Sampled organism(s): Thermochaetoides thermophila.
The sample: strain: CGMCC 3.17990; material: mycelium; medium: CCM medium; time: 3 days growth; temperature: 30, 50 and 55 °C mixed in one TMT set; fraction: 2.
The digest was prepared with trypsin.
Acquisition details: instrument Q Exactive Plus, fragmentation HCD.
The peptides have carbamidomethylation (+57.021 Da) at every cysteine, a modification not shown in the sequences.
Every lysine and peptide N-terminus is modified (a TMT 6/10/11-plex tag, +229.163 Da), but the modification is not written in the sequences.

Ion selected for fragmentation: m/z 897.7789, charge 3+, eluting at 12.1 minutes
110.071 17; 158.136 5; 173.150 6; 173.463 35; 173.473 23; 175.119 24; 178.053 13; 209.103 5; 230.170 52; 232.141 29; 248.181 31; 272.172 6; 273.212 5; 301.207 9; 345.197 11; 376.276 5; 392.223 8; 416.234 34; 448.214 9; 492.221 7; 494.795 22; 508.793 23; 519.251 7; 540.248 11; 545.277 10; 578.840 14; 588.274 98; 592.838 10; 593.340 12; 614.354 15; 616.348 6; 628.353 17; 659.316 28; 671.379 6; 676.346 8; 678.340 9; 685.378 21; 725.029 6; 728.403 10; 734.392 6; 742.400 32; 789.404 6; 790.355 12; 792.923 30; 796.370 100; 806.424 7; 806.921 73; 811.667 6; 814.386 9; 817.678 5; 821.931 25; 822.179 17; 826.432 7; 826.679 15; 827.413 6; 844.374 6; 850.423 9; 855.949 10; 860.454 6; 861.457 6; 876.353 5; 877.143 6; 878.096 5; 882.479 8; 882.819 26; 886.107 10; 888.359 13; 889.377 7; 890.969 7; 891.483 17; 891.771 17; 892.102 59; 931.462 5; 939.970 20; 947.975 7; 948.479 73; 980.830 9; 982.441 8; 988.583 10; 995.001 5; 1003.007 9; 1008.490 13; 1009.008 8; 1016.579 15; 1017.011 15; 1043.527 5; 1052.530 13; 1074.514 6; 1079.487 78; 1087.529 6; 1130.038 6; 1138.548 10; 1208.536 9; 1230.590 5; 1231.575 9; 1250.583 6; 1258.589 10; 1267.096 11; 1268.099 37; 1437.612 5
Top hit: ADENKPAANNEPADHAS(-h2o)ASEGR (prob. 0.90)
Mods: dehydration on S17
Molecular formula: C105[13C]8H177N33[15N]2O41
Calculated monoisotopic mass: 2690.3050 Da
Error: +3.7 ppm
Intensity explained: 61%
Bonds covered: 19 of 21
From protein: RRM domain-containing protein (CTHT_0034440, G0S6C7)
Position in protein: 32-53
Protein's organism: Chaetomium thermophilum
Observed mass: 2690.315 Da
Order taken from the database: P6-A7, S19-E20
Annotated peaks:
  110.071 immonium H
  175.119 y1
  209.103 int HA
  230.170 whole tag
  232.141 y2
  273.212 a1
  301.207 b1
  416.234 b2
  448.214 y4
  492.221 int PADHA
  508.793 b5++
  519.251 y5
  540.248 y11++
  545.277 b3
  588.274 y6
  592.838 b7++
  593.340 b7++ M+1
  628.353 b8++
  659.316 b4
  685.378 b9++
  742.400 b10++
  796.370 y8
  806.921 b11++
  890.969 b13++
  891.771 parent-H2O+++
  892.102 parent-NH3+++
  939.970 b14-NH3++
  948.479 b14++
  982.441 y10
  988.583 a5
  1008.490 b15-NH3++
  1016.579 b5
  1017.011 b15++
  1043.527 b16-H2O++
  1052.530 b16++
  1079.487 y11
  1130.038 y20-NH3++
  1138.548 y20++
  1208.536 y12
  1230.590 b20++
  1250.583 b21-NH3++